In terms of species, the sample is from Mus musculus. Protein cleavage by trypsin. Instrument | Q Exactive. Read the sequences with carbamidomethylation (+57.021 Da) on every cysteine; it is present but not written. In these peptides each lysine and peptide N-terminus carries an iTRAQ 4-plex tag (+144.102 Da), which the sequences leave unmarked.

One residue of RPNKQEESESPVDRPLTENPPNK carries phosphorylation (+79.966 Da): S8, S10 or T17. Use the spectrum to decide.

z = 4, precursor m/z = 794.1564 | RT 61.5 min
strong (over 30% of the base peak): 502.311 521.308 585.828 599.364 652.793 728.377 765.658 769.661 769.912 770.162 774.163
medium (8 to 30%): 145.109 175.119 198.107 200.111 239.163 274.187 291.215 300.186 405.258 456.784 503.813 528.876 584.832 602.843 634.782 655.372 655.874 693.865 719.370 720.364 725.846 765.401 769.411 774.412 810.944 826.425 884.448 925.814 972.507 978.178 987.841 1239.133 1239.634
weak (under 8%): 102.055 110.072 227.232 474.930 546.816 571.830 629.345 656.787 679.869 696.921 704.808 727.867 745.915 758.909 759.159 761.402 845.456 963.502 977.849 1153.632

Site: S10. Peptide: RPNKQEESES(ph)PVDRPLTENPPNK. Ion(s) b8^2+ at 629.345 and b9^2+ at 693.865: match for S10, no match for S8. y10^2+ at 655.372 and y13^2+ at 810.944: consistent with S10, not with T17.

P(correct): 99%
Peak annotations:
291.215	y1
405.258	y2
502.311	y3
599.364	y4
300.186	y4^2+
1153.632	y9
655.372	y10^2+
810.944	y13^2+
456.784	b5^2+
521.308	b6^2+
585.828	b7^2+
629.345	b8^2+
693.865	b9^2+
274.187	y1-NH3
845.456	y14-H3PO4^2+
728.377	b10-H3PO4^2+
1239.133	b19-H3PO4^2+
769.661	p-H3PO4^4+
102.055	Imm-E
145.109	intact tag
655.874	y10^2+ isotope
769.912	p-H3PO4^4+ isotope
770.162	p-H3PO4^4+ 2nd isotope
1239.634	b19-H3PO4^2+ isotope